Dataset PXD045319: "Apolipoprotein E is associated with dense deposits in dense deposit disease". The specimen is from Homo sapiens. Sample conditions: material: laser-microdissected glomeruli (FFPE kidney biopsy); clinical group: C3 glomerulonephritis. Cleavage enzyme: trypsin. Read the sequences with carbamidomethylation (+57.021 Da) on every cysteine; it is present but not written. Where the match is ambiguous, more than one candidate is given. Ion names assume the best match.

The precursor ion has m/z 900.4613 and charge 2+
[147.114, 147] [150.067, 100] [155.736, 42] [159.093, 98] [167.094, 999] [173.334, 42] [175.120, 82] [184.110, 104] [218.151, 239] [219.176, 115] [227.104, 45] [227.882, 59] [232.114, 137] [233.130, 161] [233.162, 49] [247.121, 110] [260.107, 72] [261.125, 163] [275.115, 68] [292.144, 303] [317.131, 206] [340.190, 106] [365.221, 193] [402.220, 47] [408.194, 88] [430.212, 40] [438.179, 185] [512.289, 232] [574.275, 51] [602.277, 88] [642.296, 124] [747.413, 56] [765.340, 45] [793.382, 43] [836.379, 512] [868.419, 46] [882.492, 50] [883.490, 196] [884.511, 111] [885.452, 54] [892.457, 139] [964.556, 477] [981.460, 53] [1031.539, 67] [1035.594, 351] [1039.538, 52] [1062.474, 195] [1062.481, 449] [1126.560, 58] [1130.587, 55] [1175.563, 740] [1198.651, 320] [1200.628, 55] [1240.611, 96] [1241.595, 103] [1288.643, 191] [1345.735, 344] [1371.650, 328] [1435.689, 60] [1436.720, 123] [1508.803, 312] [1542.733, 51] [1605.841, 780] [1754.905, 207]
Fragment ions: no ion series assigned
Leading candidate: no peptide assigned
Precursor neutral mass: 1798.908 Da